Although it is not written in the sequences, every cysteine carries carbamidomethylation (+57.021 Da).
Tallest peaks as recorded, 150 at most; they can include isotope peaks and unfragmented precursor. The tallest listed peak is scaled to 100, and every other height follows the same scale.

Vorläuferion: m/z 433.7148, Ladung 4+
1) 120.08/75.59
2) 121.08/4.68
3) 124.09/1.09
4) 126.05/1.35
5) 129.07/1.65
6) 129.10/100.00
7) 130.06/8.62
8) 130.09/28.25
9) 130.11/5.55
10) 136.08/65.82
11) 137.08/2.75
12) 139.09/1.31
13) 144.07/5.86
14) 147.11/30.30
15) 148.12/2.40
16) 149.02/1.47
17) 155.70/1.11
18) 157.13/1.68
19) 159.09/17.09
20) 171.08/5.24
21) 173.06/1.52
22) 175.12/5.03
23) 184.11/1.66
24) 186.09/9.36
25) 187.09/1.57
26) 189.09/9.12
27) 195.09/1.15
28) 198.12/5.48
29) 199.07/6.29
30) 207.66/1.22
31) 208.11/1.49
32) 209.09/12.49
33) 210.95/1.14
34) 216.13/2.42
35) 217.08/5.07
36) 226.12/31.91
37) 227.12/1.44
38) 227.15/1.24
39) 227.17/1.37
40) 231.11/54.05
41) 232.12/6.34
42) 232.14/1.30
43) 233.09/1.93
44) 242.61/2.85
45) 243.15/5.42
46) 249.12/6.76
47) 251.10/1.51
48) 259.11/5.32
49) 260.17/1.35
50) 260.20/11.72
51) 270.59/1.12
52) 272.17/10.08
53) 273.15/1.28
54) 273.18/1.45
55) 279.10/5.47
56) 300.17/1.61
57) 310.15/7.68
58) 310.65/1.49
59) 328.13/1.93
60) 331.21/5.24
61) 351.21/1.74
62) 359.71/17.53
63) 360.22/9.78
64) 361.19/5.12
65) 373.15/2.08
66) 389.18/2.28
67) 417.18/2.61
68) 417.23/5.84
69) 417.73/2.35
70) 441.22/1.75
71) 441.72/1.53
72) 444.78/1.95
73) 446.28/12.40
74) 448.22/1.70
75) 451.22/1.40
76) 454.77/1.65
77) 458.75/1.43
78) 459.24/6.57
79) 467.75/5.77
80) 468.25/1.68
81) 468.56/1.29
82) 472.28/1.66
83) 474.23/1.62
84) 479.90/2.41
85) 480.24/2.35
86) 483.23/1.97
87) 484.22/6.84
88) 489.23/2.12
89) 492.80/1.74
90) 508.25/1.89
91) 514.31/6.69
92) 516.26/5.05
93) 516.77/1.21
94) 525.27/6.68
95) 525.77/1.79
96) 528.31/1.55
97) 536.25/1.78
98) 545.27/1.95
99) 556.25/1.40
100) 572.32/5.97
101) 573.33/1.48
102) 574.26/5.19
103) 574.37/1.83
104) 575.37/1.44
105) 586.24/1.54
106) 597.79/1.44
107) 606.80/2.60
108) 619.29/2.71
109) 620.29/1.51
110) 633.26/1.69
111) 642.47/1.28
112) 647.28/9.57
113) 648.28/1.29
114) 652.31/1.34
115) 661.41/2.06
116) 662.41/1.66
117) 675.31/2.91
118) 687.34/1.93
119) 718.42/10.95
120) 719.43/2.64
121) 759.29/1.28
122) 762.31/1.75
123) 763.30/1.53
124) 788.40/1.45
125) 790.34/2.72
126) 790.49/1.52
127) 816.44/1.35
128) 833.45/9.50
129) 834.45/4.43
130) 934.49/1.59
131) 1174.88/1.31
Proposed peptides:
1. EFNKYDTDGSKWIK selected as M+1 [0.90]
Elemental formula: C79H115N19O25
Cleavages seen: 10 of 13
Source protein: Actin-related protein 3 (ACTR3, P61158)
Protein's organism: Homo sapiens
Observed mass: 1730.830 Da (M+1 peak)
Residues the ladder does not order: E1-K4
Identified fragments: 120.08 [imm(F)], 121.08 [imm(F) M+1], 129.10 [y1-H2O], 130.09 [y1-NH3], 130.11 [y1-H2O M+1], 136.08 [imm(Y)], 137.08 [imm(Y) M+1], 147.11 [y1], 148.12 [y1 M+1], 159.09 [imm(W)], 173.06 [int DG], 189.09 [int DT-CO], 198.12 [int SK-H2O], 199.07 [int DT-H2O], 216.13 [int SK], 217.08 [int DT], 243.15 [int NK], 249.12 [a2], 251.10 [int YD-CO], 259.11 [b2-H2O], 260.20 [y2], 272.17 [int WI-CO], 273.15 [int GSK], 273.18 [int WI-CO M+1], 279.10 [int YD], 300.17 [int WI], 331.21 [y5++], 351.21 [y6-NH3++], 359.71 [y6++], 360.22 [y6++ M+1], 373.15 [b3-H2O], 417.23 [y7++], 417.73 [y7++ M+1], 446.28 [y3], 458.75 [y8-H2O++], 459.24 [y8-NH3++], 467.75 [y8++], 516.26 [y9-H2O++], 525.27 [y9++], 525.77 [y9++ M+1], 574.37 [y4], 575.37 [y4 M+1], 597.79 [y10-H2O++], 606.80 [y10++], 661.41 [y5], 718.42 [y6], 833.45 [y7], 834.45 [y7 M+1], 934.49 [y8]

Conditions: Taxon: Homo sapiens. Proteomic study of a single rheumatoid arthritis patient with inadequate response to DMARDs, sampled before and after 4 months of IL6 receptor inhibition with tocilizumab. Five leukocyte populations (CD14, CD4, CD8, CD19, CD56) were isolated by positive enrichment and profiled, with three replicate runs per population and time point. Sample details: clinical group: rheumatoid arthritis; material: CD4+ T cells; treatment: tocilizumab; time: 4 months; method: LC-MS/MS Q Exactive. Cleavage enzyme: trypsin. Peptide fragmentation: HCD.